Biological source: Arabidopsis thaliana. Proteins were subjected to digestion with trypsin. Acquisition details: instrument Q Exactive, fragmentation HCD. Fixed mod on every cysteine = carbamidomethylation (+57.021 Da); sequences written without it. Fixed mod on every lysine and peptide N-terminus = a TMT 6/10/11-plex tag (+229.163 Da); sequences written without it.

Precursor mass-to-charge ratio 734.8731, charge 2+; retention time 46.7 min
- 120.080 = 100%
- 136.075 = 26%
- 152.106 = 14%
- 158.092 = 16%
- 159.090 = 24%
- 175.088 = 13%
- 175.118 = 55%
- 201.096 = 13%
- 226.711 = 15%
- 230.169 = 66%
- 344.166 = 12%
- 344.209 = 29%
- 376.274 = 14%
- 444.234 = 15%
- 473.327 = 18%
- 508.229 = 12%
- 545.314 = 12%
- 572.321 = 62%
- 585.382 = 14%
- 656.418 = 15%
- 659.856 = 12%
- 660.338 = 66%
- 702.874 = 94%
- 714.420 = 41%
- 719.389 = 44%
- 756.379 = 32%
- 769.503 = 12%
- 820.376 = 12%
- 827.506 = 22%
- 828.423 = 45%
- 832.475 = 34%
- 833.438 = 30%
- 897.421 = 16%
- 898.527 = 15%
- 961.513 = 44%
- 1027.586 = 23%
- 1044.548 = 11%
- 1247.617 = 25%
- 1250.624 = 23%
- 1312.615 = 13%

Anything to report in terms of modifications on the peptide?
Yes. On the peptide: oxidation on M7.

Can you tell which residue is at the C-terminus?
It is arginine (R).

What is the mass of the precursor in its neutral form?
The value is 1467.732 Da, the product of (m/z − 1.00728) and 2.

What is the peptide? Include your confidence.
{"NLDFLEM(ox)WR": 0.99}

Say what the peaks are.
175.118 = y1+, 508.229 = y3+, 897.421 = y6+, 344.209 = b1+, 572.321 = b3+, 719.389 = b4+, 832.475 = b5+, 961.513 = b6+, 158.092 = y1-NH3+, 344.166 = y2-NH3+, 444.234 = y3-CH4SO+, 1044.548 = b7-CH4SO+, 702.874 = precursor-CH4SO++, 120.080 = immonium F, 159.090 = immonium W, 230.169 = cleaved tag

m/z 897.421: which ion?
Ion: y6+. m/z: 897.421. Corresponds to the last 6 residues (FLEMWR), charge 1+.